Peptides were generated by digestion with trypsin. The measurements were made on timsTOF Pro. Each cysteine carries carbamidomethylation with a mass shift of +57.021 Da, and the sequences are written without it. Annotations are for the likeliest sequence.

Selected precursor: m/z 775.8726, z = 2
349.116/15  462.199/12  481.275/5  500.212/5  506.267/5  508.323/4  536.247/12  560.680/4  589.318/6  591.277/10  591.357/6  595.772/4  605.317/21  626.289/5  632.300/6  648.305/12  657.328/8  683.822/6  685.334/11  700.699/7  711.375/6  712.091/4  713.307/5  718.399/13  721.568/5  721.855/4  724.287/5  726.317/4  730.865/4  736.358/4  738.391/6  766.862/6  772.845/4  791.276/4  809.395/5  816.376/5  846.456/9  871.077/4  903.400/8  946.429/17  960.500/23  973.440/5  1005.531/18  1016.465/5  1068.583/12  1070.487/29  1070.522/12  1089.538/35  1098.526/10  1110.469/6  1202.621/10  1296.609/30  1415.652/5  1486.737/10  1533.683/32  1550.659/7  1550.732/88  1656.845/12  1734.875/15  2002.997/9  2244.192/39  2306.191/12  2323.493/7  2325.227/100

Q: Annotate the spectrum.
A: 605.317 (y(5)+); 718.399 (y(6)+); 846.456 (y(7)+); 960.500 (y(8)+); 1089.538 (y(9)+); 1202.621 (y(10)+); 349.116 (b(3)+); 462.199 (b(4)+); 946.429 (b(8)+); 766.862 (precursor-H2O++); 1550.732 (precursor+)

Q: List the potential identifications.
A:
  M(ox)SNLENQISEIEK, probability 0.99

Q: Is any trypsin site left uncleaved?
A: No missed sites.

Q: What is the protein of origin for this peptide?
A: Leucine-rich repeat-containing protein DDB_G0290503 isoform X1 (LOC106569441, A0ABM3CUI0, Salmo salar), residues 650 to 662.